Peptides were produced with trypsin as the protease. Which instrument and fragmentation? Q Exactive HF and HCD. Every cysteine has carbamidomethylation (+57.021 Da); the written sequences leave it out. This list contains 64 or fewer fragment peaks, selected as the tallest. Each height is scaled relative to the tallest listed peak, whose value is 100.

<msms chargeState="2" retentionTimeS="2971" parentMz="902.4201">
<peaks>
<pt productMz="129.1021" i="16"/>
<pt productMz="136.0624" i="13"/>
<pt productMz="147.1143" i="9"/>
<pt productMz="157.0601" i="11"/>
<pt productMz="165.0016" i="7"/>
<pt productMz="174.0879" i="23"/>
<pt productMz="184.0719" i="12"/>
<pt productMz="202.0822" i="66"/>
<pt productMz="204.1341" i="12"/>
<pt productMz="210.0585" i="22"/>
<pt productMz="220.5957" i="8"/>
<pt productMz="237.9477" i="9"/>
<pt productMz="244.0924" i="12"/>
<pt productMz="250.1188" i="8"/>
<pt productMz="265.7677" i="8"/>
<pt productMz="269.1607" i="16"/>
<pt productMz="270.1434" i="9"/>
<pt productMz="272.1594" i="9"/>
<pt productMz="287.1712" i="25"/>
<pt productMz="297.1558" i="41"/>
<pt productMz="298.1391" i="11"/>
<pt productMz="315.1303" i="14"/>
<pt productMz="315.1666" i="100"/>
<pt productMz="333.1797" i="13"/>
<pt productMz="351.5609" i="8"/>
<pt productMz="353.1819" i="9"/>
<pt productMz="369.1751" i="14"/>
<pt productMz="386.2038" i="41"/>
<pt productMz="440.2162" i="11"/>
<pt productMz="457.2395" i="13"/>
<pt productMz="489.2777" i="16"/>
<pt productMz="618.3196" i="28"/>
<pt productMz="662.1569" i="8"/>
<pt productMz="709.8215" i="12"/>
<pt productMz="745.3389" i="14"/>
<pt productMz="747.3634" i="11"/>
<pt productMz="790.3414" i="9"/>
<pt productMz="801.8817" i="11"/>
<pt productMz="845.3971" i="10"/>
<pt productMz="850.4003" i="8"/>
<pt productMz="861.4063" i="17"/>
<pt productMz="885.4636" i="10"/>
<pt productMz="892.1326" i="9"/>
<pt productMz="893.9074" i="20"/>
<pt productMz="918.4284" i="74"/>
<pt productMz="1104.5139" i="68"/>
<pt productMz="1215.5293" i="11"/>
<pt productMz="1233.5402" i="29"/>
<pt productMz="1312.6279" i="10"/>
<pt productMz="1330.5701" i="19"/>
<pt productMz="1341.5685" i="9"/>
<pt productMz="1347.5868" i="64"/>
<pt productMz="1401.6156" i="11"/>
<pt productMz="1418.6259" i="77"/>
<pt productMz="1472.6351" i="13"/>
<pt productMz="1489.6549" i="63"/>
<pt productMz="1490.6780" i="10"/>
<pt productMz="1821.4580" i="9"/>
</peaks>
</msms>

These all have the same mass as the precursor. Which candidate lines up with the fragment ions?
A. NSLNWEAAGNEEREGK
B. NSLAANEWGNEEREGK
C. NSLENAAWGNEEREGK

Answer B: NSLAANEWGNEEREGK. Count the b and y ions that match: 14 for A, 21 for B and 15 for C.

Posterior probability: 99%
Assignments: 129.1021: y1-H2O+ | 147.1143: y1+ | 174.0879: a2+ | 184.0719: b2-H2O+ | 202.0822: b2+ | 204.1341: y2+ | 244.0924: int(NE) | 272.1594: int(SLA) | 287.1712: a3+ | 297.1558: b3-H2O+ | 298.1391: b3-NH3+ | 315.1303: int(ANE) | 315.1666: b3+ | 333.1797: y3+ | 369.1751: b4-NH3+ | 386.2038: b4+ | 440.2162: b5-NH3+ | 457.2395: b5+ | 489.2777: y4+ | 618.3196: y5+ | 709.8215: y12++ | 745.3389: y13++ | 747.3634: y6+ | 801.8817: y14++ | 845.3971: y15++ | 861.4063: y7+ | 893.9074: parent-NH3++ | 918.4284: y8+ | 1104.5139: y9+ | 1215.5293: y10-H2O+ | 1233.5402: y10+ | 1330.5701: y11-NH3+ | 1347.5868: y11+ | 1401.6156: y12-NH3+ | 1418.6259: y12+ | 1472.6351: y13-NH3+ | 1489.6549: y13+